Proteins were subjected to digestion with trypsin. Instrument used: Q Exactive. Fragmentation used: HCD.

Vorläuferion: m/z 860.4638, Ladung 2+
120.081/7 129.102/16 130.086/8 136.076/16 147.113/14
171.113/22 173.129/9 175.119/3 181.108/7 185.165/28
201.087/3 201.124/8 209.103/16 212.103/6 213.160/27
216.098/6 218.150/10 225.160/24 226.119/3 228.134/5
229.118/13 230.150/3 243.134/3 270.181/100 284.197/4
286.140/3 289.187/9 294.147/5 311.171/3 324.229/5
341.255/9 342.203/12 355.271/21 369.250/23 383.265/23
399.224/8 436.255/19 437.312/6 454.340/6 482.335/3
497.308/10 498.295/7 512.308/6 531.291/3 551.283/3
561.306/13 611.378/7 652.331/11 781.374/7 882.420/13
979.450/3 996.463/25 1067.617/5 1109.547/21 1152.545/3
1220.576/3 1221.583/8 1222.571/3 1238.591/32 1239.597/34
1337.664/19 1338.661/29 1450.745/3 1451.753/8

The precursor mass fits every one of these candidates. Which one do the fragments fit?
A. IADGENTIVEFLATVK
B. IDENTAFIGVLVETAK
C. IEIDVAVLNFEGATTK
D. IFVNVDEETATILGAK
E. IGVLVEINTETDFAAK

Candidate E: IGVLVEINTETDFAAK.

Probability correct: 0.99
Fragment assignments: 120.081 -> imm F; 129.102 -> y1-H2O; 130.086 -> y1-NH3; 147.113 -> y1; 171.113 -> b2; 185.165 -> int VL-CO; 201.124 -> y2-NH3; 213.160 -> int VL; 216.098 -> int NT; 218.150 -> y2; 228.134 -> int IN; 229.118 -> int VE; 243.134 -> int EI; 270.181 -> b3; 289.187 -> y3; 342.203 -> int LVE; 355.271 -> a4; 369.250 -> int GVLV; 383.265 -> b4; 436.255 -> y4; 454.340 -> a5; 482.335 -> b5; 551.283 -> y5; 611.378 -> b6; 652.331 -> y6; 781.374 -> y7; 882.420 -> y8; 996.463 -> y9; 1109.547 -> y10; 1220.576 -> y11-H2O; 1238.591 -> y11; 1239.597 -> y11 M+1; 1337.664 -> y12; 1338.661 -> y12 M+1; 1450.745 -> y13